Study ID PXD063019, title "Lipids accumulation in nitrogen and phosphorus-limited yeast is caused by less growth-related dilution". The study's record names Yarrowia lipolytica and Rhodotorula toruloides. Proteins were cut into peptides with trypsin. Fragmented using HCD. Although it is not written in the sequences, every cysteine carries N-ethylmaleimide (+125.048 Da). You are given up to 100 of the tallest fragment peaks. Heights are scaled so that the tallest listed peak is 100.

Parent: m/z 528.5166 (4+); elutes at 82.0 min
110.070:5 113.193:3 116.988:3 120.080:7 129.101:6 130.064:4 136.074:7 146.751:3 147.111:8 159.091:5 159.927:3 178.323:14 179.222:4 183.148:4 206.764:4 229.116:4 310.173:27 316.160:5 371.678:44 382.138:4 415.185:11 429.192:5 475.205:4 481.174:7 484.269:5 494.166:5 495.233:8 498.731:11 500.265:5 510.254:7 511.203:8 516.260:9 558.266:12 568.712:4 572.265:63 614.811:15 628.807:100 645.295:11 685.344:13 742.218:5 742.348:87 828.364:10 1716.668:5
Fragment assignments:
| m/z | ion |
|---|---|
| 110.070 | imm. H |
| 120.080 | imm. F |
| 316.160 | PAF internal |
| 371.678 | y5^2 |
| 481.174 | b4 |
| 498.731 | b9^2 |
| 516.260 | y3 |
| 572.265 | b10^2 |
| 628.807 | b11^2 |
| 645.295 | y4 |
| 685.344 | b12^2 |
| 742.348 | y5 |
| 828.364 | b7 |
Candidate: HNNDPLHPAFLIPELCR (0.99)
Mods: only the fixed ones
Chemical formula: C95H143N27O26S
Monoisotopic mass: 2110.0418 Da
Cleavages seen: 8 of 16
Organism: Rhodotorula toruloides
Precursor neutral mass: 2110.037 Da